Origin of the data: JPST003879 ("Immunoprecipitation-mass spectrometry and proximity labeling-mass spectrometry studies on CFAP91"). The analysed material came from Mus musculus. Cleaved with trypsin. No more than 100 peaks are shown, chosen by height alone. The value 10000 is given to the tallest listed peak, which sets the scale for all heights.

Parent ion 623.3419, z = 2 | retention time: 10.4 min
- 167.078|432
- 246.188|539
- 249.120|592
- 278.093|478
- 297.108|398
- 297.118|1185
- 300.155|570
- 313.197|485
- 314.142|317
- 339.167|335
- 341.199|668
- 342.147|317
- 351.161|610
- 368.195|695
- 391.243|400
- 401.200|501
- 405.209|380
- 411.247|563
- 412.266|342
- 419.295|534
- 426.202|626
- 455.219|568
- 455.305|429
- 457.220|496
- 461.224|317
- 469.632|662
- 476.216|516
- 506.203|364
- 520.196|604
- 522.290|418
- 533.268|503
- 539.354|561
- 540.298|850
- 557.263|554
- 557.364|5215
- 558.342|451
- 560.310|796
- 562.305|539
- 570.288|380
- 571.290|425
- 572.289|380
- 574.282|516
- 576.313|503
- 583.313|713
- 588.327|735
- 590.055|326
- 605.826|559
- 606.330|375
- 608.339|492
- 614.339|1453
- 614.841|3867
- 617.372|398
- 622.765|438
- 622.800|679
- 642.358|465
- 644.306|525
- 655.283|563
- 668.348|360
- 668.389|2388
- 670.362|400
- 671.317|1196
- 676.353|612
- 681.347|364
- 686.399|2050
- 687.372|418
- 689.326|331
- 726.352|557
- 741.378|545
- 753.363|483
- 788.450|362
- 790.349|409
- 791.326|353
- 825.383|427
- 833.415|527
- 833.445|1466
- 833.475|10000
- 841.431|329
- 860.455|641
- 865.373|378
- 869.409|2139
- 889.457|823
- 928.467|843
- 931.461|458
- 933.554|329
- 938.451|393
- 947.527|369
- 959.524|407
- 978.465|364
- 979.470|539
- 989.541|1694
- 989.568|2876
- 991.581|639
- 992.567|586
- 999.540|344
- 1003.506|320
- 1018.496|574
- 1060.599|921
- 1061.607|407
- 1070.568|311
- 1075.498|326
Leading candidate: [Carbamidomethyl]-QAGVFEPTIVK, high, 90%
Modified residues: carbamidomethylation on the N-terminus | Elemental formula: C57H92N14O17 | Monoisotopic mass: 1244.6765 Da | Precursor error: -5.8 ppm | Bond coverage: 6 of 10 | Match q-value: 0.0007 | Precursor neutral mass: 1244.669 Da | Order not shown by the fragments: P7-K11
Fragment ions:
b3-NH3: 297.118
b3: 314.142
y10-NH3²⁺: 522.290
y5-H2O: 539.354
y5: 557.364
p-H2O²⁺: 614.339
p-NH3²⁺: 614.841
y6-H2O: 668.389
b6-H2O: 671.317
y6: 686.399
b6: 689.326
y7: 833.475
b8-H2O: 869.409
y9: 989.568
y10: 1060.599
y10 13C: 1061.607